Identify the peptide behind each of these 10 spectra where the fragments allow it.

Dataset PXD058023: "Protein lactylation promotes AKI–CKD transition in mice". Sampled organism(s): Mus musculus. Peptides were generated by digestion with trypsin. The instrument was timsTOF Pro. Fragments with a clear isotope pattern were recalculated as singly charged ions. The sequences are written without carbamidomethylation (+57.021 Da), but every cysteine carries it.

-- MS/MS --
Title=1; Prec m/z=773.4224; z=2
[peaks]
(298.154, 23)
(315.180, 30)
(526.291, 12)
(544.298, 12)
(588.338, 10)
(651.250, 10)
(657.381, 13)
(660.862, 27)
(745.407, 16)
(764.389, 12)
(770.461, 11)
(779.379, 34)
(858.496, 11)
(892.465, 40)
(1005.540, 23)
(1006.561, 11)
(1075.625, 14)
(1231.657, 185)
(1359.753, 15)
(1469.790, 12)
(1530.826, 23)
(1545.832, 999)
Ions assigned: y6 (745.41), y7 (858.50), y10 (1231.66), y11 (1359.75), b2 (315.18), b2-NH3 (298.15), parent (1545.83)
Suggested sequence: WKPFEIPK[+86.0368]ASEK [25%] / WKPFEIPKASEK[+86.0368] [10%]
Measured neutral mass: 1544.830 Da

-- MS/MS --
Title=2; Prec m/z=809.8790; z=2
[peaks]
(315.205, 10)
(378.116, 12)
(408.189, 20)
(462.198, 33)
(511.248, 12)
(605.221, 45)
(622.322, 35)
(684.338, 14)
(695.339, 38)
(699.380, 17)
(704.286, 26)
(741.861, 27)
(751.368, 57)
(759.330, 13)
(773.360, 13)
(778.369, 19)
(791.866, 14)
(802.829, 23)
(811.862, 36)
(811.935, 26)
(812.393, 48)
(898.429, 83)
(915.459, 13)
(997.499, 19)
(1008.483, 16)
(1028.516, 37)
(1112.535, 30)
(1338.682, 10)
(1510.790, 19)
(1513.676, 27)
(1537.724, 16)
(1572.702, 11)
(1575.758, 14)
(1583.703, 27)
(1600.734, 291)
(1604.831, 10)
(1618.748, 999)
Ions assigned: y3 (408.19), y4 (622.32), y5 (751.37), y6 (898.43), y7 (997.50), y8 (1112.54), b5-NH3 (605.22), b6-NH3 (704.29), parent (1618.75)
Suggested sequence: QTNYDVFEK[+86.0368]TCK [40%]
Measured neutral mass: 1617.743 Da

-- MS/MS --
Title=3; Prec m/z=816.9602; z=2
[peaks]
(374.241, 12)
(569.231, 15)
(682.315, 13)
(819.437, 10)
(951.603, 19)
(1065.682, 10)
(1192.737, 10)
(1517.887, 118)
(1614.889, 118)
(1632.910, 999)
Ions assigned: y3 (374.24), y7 (951.60), y9 (1192.74), y12 (1517.89), b5 (569.23), b6 (682.32), parent (1632.91)
Suggested sequence: DPNNQLHIIK[+86.0368]NLK [35%]
Measured neutral mass: 1631.906 Da

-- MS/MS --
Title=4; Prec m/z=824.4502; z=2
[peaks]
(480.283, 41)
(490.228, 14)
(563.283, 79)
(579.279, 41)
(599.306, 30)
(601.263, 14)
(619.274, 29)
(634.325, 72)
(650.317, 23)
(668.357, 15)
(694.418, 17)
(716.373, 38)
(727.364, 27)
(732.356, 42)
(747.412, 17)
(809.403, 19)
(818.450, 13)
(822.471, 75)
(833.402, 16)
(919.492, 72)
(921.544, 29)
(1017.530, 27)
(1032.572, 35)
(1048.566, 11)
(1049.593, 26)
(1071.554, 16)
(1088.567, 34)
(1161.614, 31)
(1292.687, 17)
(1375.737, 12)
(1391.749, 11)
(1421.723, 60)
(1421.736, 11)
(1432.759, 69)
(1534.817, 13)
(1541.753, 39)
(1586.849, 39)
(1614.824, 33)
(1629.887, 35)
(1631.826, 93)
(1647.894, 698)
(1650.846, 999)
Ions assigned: y4 (480.28), y5 (694.42), y6 (822.47), y7 (921.54), y8 (1049.59), y10 (1292.69), y11 (1421.72), y12 (1534.82), b5 (599.31), b6 (727.36), y8-NH3 (1032.57), y9-NH3 (1161.61), b7-NH3 (809.40), parent (1647.89)
Suggested sequence: LLENEQVQK[+86.0368]SFVK [40%]
Measured neutral mass: 1646.886 Da

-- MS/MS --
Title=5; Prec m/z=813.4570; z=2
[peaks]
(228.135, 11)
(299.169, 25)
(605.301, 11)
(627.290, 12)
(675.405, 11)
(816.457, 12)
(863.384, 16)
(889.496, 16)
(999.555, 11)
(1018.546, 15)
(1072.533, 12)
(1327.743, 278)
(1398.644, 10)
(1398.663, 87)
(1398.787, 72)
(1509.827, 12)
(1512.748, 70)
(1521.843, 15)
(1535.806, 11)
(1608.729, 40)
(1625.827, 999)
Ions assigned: y5 (675.41), y7 (889.50), y8 (1018.55), y11 (1327.74), y12 (1398.79), b2 (228.14), b3 (299.17)
Suggested sequence: NLAPLVEDVQSK[+86.0368]VK [35%] / NLAPLVEDVQSKVK[+86.0368] [5%]
Measured neutral mass: 1624.899 Da

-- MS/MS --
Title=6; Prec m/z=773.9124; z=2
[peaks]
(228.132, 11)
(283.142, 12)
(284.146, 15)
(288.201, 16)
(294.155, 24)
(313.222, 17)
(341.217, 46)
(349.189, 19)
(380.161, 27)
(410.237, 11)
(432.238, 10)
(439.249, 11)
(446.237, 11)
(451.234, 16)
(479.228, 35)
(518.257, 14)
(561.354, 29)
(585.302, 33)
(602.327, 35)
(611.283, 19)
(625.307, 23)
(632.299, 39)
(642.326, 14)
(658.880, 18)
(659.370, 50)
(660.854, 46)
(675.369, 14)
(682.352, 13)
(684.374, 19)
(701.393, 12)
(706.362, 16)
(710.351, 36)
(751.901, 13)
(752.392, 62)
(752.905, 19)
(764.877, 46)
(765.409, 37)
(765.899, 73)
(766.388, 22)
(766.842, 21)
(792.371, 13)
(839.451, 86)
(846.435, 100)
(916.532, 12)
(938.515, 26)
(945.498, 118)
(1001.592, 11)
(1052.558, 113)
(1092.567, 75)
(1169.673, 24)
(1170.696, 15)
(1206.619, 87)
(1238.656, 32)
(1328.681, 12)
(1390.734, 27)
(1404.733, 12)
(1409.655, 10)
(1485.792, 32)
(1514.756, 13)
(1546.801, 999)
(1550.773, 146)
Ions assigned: y2 (288.20), y4 (518.26), y5 (632.30), y6 (846.44), y7 (945.50), y8 (1092.57), y9 (1206.62), y11 (1390.73), b3 (228.13), b4 (341.22), b6 (602.33), b7 (701.39), b6-NH3 (585.30), b7-NH3 (684.37), a4 (313.22), parent-NH3²⁺ (765.41), int(AINF) (446.24)
Suggested sequence: GVAINFVK[+86.0368]NDDIR [90%]
Intensity explained: 24%
Measured neutral mass: 1545.810 Da
Residues the ladder does not order: G1-V2, I12-R13

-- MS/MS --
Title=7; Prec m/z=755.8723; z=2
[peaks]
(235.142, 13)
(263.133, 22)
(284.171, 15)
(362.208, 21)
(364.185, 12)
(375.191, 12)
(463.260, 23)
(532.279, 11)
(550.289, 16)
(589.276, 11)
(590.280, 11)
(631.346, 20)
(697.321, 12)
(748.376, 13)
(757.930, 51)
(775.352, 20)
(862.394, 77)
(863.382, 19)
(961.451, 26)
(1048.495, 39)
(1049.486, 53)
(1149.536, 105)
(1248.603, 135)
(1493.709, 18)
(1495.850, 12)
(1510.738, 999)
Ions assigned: y2 (284.17), y4 (589.28), y5 (775.35), y6 (862.39), y7 (961.45), y8 (1048.50), y9 (1149.54), y10 (1248.60), b3 (362.21), b4 (463.26), b5 (550.29), b5-H2O (532.28), b6-H2O (631.35), a2 (235.14), parent (1510.74), int(TSVS) (375.19)
Suggested sequence: YVVTSVSWW[+31.9898]SHK [85%]
Intensity explained: 87%
From protein: Eukaryotic translation initiation factor 3 subunit B (Eif3b, Q8JZQ9)
Taxon: Mus musculus
Measured neutral mass: 1509.730 Da
Residues the ladder does not order: Y1-V2, W9-S10, H11-K12

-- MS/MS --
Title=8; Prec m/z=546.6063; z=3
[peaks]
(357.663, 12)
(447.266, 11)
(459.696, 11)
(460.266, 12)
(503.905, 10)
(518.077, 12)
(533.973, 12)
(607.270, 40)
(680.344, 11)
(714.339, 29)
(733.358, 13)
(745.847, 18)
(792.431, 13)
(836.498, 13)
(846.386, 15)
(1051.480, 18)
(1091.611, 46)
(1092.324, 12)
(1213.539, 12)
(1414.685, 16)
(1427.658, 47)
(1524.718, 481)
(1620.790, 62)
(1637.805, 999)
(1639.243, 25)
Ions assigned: y7 (846.39), y10 (1213.54), y10²⁺ (607.27), y11 (1427.66), y11²⁺ (714.34), y12 (1524.72), b6 (792.43), y6-H2O²⁺ (357.66), parent (1637.81)
Suggested sequence: IPK[+86.0368]YGFNEGHSFR [40%]
Measured neutral mass: 1636.797 Da

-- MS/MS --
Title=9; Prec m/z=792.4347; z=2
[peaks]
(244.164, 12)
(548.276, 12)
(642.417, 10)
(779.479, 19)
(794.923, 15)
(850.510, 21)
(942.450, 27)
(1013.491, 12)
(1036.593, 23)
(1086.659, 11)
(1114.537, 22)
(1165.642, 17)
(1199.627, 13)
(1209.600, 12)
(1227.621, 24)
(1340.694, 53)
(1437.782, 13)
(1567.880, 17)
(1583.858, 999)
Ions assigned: y2 (244.16), y6 (642.42), y7 (779.48), y8 (850.51), y9 (1036.59), y10 (1165.64), b4 (548.28), b7 (942.45), b8 (1013.49), b9 (1114.54), b10 (1227.62), b11 (1340.69), b10-H2O (1209.60), a10 (1199.63), parent (1583.86)
Suggested sequence: FGK[+86.0368]EWAHATIIPK [80%]
Measured neutral mass: 1582.855 Da

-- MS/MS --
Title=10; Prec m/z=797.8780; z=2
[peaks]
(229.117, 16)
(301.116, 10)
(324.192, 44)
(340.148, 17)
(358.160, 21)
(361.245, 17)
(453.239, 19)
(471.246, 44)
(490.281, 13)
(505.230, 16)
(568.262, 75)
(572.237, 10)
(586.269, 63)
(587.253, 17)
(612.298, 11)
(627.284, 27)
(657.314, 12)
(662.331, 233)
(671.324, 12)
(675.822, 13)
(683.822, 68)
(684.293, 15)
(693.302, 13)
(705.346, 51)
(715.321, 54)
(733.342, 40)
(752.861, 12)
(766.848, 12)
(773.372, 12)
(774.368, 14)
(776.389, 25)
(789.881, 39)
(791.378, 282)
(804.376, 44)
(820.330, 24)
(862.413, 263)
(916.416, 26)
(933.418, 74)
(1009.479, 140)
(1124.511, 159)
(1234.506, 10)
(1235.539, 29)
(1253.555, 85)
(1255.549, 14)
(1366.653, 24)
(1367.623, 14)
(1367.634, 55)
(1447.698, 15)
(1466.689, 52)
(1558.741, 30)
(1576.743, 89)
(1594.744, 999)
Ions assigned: y2 (361.25), y3 (490.28), y5 (662.33), y6 (791.38), y7 (862.41), y8 (1009.48), y9 (1124.51), y10 (1253.56), y10²⁺ (627.28), y11 (1366.65), y11²⁺ (683.82), b2 (229.12), b4 (471.25), b5 (586.27), b6 (733.34), b7 (804.38), b8 (933.42), b11 (1234.51), y6-H2O (773.37), y10-H2O (1235.54), y12-H2O (1447.70), b3-H2O (324.19), b4-H2O (453.24), b5-H2O (568.26), b6-H2O (715.32), a6 (705.35), parent (1594.74), int(LED-H2O) (340.15), int(LED) (358.16), int(LEDF) (505.23)
Suggested sequence: EVLEDFAEDGEK[+86.0368]K [90%]
Intensity explained: 85%
Measured neutral mass: 1593.741 Da
Residues the ladder does not order: E1-V2, D9-G10, K12-K13